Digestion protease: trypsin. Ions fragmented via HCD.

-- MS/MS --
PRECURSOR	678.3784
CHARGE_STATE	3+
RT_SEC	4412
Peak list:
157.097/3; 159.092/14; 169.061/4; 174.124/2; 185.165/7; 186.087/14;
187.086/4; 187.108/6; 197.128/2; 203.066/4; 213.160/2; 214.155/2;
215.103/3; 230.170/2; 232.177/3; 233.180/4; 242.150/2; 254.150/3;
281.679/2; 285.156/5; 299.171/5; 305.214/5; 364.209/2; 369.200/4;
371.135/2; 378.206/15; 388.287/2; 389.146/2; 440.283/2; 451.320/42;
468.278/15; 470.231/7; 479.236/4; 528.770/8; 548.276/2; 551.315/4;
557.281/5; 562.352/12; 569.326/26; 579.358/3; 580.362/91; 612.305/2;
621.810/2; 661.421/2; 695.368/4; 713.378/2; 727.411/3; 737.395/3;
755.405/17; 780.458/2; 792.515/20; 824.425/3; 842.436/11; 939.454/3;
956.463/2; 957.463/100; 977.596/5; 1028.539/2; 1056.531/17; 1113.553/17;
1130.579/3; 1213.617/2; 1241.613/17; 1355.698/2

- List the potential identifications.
  (+304.21)-YTWSDVGQLVEK(+304.21) - near certain

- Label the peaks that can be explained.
  b5 at 957.463; y2 at 580.362; y1 at 451.320; b2 at 569.326; y4 at 792.515; b8 at 1241.613; b6 at 1056.531; b3 at 755.405; b7 at 1113.553; b1 at 468.278; internal GQ at 186.087; Imm-W at 159.092; y2-H2O at 562.352; b4 at 842.436; internal LV-CO at 185.165; internal DV-CO at 187.108; y6 at 977.596; internal GQL at 299.171; internal VGQ at 285.156; cleaved tag at 305.214; b2-H2O at 551.315; internal SD at 203.066; b4-H2O at 824.425; b5-H2O at 939.454; internal VG at 157.097; a3 at 727.411; b3-H2O at 737.395; internal DV at 215.103; internal LV at 213.160; internal QL-CO at 214.155; internal WSD at 389.146; internal QL at 242.150; internal WSD-H2O at 371.135; a1 at 440.283; y3-H2O at 661.421; a6 at 1028.539; y2-H2O²⁺ at 281.679; a8 at 1213.617

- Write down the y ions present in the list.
  y1, y2, y4 and y6.

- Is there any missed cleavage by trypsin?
  Zero.

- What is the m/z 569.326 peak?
  m/z 569.326, ion b2, the first 2 residues (YT), charge 1+.

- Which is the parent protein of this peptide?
  Glycogen debranching enzyme (Agl, F8VPN4), residues 192 to 203.